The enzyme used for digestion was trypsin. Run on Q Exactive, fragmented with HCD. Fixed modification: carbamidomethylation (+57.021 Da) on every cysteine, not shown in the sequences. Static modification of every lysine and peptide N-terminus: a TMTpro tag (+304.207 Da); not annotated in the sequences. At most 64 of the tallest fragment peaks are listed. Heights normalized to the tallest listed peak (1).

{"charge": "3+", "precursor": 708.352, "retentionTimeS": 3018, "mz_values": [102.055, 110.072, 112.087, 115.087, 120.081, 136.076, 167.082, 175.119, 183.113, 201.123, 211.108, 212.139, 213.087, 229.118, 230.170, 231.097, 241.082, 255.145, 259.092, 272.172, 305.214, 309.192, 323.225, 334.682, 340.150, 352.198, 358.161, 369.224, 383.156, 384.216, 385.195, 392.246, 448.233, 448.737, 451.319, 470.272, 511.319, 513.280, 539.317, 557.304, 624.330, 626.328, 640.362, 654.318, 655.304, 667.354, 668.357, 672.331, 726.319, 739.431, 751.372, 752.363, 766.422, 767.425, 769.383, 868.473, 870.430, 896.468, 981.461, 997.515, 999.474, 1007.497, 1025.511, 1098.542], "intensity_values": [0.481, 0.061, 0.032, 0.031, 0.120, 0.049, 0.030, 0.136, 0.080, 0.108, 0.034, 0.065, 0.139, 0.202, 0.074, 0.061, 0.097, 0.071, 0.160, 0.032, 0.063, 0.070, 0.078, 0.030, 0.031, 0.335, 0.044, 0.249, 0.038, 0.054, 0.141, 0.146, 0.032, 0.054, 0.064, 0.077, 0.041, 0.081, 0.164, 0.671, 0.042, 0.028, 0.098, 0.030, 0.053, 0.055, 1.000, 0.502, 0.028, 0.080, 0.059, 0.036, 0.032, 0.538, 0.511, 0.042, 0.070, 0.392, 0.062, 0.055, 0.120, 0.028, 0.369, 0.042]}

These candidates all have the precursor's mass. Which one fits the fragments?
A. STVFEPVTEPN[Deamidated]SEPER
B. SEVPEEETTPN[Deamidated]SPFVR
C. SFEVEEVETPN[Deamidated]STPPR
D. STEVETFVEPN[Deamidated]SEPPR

C
A count of matched b and y ions gives 4 for A, 3 for B, 17 for C and 6 for D.

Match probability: 99%
Assigned peaks: 102.06 -> imm(E) | 112.09 -> imm(R-NH3) | 120.08 -> imm(F) | 175.12 -> y1 | 201.12 -> internal EV-CO | 211.11 -> internal EV-H2O | 213.09 -> internal PN[Deamidated] | 229.12 -> internal EV | 231.10 -> internal ET | 241.08 -> internal EE-H2O | 255.15 -> y2-NH3 | 259.09 -> internal EE | 272.17 -> y2 | 305.21 -> whole tag | 340.15 -> internal EVE-H2O | 352.20 -> y3-NH3 | 358.16 -> internal EVE | 369.22 -> y3 | 385.20 -> y7++ | 392.25 -> b1 | 470.27 -> y4 | 511.32 -> a2 | 539.32 -> b2 | 557.30 -> y5 | 640.36 -> a3 | 654.32 -> y6-H2O | 655.30 -> y6-NH3 | 668.36 -> b3 | 672.33 -> y6 | 739.43 -> a4 | 751.37 -> y7-H2O | 752.36 -> y7-NH3 | 767.43 -> b4 | 769.38 -> y7 | 868.47 -> a5 | 870.43 -> y8 | 896.47 -> b5 | 981.46 -> y9-H2O | 997.52 -> a6 | 999.47 -> y9 | 1007.50 -> b6-H2O | 1025.51 -> b6 | 1098.54 -> y10